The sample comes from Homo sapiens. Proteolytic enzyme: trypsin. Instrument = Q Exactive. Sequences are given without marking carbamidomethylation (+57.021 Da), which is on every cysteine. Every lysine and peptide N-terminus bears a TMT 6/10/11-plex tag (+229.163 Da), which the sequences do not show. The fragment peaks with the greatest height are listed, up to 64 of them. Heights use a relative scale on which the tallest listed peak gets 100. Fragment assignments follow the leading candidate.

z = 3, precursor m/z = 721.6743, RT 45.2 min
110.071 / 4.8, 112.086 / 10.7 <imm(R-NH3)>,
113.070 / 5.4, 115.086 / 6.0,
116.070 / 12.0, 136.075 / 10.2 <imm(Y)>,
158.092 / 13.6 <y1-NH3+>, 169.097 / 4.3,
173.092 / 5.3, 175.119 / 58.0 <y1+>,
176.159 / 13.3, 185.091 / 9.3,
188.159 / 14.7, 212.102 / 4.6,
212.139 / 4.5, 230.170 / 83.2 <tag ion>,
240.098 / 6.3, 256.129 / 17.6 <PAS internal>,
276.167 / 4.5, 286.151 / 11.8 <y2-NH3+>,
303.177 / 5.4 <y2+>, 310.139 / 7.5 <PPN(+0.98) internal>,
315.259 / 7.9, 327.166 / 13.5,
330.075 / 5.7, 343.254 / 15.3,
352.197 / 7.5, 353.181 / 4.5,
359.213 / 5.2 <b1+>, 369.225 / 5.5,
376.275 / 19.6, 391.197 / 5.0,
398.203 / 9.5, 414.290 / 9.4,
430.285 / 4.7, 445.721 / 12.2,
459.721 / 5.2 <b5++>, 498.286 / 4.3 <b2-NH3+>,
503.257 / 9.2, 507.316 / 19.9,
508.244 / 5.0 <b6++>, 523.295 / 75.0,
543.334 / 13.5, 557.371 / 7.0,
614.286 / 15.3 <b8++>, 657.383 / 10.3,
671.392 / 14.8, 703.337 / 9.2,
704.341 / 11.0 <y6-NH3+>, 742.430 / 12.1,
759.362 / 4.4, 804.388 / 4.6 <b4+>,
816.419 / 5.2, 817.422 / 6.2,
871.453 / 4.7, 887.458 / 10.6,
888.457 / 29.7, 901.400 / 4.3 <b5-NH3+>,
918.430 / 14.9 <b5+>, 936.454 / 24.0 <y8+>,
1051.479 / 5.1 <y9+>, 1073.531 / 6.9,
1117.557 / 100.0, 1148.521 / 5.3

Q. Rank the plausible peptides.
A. ERECNPPN(+0.98)SQPASYQR, 0.99

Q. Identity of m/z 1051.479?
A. m/z 1051.479 is assigned as y9+, that is, the last 9 residues (NSQPASYQR), charge 1+.

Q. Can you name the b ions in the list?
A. b1, b4, b5, b6 and b8.

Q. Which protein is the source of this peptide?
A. Peptidyl-prolyl cis-trans isomerase G (PPIG, Q13427), residues 307 to 322.